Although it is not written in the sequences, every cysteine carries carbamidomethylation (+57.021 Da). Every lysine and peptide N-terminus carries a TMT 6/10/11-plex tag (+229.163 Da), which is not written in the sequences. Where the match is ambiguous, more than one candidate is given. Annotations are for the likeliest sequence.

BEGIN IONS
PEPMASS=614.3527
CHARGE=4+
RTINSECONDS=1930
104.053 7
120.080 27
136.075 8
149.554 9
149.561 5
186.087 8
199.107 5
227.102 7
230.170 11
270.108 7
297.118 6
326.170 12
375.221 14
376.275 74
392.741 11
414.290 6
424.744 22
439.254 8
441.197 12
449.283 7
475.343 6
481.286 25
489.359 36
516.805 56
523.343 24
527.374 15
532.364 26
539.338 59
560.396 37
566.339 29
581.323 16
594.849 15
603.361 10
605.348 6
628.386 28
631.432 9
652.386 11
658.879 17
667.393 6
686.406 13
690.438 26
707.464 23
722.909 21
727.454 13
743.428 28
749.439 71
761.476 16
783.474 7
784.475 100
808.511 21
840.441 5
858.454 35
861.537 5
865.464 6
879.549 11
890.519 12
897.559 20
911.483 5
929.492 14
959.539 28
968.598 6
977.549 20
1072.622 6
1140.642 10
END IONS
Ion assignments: 376.275 -> y1, 516.805 -> b8++, 560.396 -> y3, 489.359 -> y2, 566.339 -> b9++, 120.080 -> immonium F, 690.438 -> y4-NH3, 481.286 -> b7++, 707.464 -> y4, 424.744 -> b6++, 722.909 -> b12++, 808.511 -> y5, 658.879 -> b11++, 581.323 -> b3, 594.849 -> b10++, 230.170 -> cleaved tag, 879.549 -> y6, 104.053 -> immonium M, 865.464 -> b15-H2O++, 861.537 -> y6-H2O
Candidate: DVHPAVLAVGQQMATFALK
Chance of being right: 0.99
PTMs: only the fixed ones | Theoretical neutral mass: 2453.3870 Da | Error: -2.2 ppm | Cleavages seen: 14 of 18 | Protein match: Translation initiation factor eIF2B subunit delta (CTHT_0028980, G0S811) | Location: 154-172 | Observed mass: 2453.382 Da

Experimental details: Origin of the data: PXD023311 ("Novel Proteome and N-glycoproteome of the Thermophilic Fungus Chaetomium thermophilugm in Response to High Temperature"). The sample was prepared from Thermochaetoides thermophila. Experimental condition: strain: CGMCC 3.17990; material: mycelium; medium: CCM medium; time: 3 days growth; temperature: 30, 50 and 55 °C mixed in one TMT set; fraction: 9. Proteolysis: trypsin. For these measurements the instrument was Q Exactive Plus and fragmentation was done by HCD.